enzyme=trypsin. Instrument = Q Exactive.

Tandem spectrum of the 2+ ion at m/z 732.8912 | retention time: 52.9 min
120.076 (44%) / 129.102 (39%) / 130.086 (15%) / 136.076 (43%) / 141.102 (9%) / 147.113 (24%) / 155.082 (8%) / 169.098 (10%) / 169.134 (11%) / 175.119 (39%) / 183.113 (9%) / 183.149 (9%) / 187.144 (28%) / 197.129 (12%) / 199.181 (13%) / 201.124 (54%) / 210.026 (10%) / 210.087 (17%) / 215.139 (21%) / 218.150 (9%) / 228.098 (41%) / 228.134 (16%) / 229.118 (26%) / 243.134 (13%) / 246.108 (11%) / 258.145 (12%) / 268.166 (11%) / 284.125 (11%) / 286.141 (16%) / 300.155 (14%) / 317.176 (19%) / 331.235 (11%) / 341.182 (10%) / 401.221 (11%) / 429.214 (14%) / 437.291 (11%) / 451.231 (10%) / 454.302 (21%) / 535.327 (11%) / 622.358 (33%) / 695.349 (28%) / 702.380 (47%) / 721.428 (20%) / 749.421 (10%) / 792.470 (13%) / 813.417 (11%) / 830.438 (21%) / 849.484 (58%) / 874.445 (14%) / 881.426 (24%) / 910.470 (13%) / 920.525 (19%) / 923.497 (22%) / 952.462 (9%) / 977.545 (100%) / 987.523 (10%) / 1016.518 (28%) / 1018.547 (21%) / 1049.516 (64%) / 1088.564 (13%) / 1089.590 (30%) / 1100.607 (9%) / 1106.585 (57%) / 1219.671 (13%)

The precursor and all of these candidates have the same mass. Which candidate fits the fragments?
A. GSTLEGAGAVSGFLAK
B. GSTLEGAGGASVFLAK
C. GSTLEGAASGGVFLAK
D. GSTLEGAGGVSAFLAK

The peptide is GSTLEGAGAVSGFLAK (A).

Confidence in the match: 99%
Peak labels: 977.545 is y11+ | 849.484 is y9+ | 1106.585 is y12+ | 201.124 is y2-NH3+ | 228.098 is b3-H2O+ | 129.102 is y1-H2O+ | 622.358 is y6+ | 147.113 is y1+ | 721.428 is y7+ | 920.525 is y10+ | 228.134 is GAV internal | 130.086 is y1-NH3+ | 300.155 is LEG internal | 1088.564 is y12-H2O+ | 1219.671 is y13+ | 792.470 is y8+ | 258.145 is AVS internal | 535.327 is y5+ | 331.235 is y3+ | 246.108 is b3+ | 341.182 is b4-H2O+ | 218.150 is y2+